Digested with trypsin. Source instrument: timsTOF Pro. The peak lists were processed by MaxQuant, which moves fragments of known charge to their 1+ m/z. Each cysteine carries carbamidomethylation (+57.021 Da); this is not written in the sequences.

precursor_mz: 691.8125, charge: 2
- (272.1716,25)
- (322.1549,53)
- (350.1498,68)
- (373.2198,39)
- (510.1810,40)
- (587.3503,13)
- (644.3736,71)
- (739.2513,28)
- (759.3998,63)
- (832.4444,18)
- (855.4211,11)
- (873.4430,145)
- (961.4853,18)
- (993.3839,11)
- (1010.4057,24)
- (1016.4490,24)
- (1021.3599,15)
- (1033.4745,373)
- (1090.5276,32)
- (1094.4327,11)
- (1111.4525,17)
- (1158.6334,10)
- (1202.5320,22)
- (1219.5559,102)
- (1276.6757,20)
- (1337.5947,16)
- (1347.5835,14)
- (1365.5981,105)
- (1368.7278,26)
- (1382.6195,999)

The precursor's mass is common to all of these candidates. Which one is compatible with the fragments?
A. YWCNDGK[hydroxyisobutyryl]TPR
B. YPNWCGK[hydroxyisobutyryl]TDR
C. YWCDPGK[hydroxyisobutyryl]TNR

A = YWCNDGK[hydroxyisobutyryl]TPR.

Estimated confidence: 90%
Matched peaks: 1382.6195 is precursor | 1033.4745 is y8 | 873.4430 is y7 | 1219.5559 is y9 | 644.3736 is y5 | 350.1498 is b2 | 759.3998 is y6 | 322.1549 is a2 | 510.1810 is b3 | 373.2198 is y3 | 739.2513 is b5 | 272.1716 is y2 | 1016.4490 is y8-NH3 | 1010.4057 is b7 | 1202.5320 is y9-NH3 | 1111.4525 is b8 | 587.3503 is y4 | 1094.4327 is b8-NH3 | 993.3839 is b7-NH3